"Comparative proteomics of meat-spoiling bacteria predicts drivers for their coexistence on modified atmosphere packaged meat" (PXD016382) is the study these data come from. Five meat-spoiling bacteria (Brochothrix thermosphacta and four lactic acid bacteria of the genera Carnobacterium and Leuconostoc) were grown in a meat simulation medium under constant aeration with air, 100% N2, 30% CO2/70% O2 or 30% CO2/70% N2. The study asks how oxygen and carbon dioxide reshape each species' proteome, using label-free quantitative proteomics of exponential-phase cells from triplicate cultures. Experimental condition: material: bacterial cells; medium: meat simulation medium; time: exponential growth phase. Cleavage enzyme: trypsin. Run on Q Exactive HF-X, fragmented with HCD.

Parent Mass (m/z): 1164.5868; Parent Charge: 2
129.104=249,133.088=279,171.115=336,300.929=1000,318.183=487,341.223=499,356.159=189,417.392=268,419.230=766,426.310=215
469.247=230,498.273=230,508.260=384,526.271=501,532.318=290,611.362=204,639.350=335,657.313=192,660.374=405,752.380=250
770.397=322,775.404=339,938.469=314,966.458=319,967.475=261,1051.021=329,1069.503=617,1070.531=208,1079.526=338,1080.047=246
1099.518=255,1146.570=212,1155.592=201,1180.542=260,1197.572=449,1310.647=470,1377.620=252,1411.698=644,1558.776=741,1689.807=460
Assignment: IGGPSGGLMFTLQMYDQLTGNK - high, 99%
Mods: none; Formula: C102H162N26O32S2; Theoretical neutral mass: 2327.1290 Da; Mass error: +12.9 ppm; Precursor neutral mass: 2327.159 Da
Assignments:
129.104=249 (y1-H2O+),133.088=279 (?),171.115=336 (b2+),300.929=1000 (?),318.183=487 (y3+),341.223=499 (?),356.159=189 (?),417.392=268 (?),419.230=766 (y4+),426.310=215 (?)
469.247=230 (b6+),498.273=230 (a7+),508.260=384 (b7-H2O+),526.271=501 (b7+),532.318=290 (y5+),611.362=204 (a8+),639.350=335 (b8+),657.313=192 (?),660.374=405 (y6+),752.380=250 (b9-H2O+)
770.397=322 (b9+),775.404=339 (y7+),938.469=314 (y8+),966.458=319 (?),967.475=261 (?),1051.021=329 (y19++),1069.503=617 (y9+),1070.531=208 (y20-H2O++),1079.526=338 (y20++),1080.047=246 (?)
1099.518=255 (y21-NH3++),1146.570=212 (?),1155.592=201 (p-H2O++),1180.542=260 (y10-NH3+),1197.572=449 (y10+),1310.647=470 (y11+),1377.620=252 (?),1411.698=644 (y12+),1558.776=741 (y13+),1689.807=460 (y14+)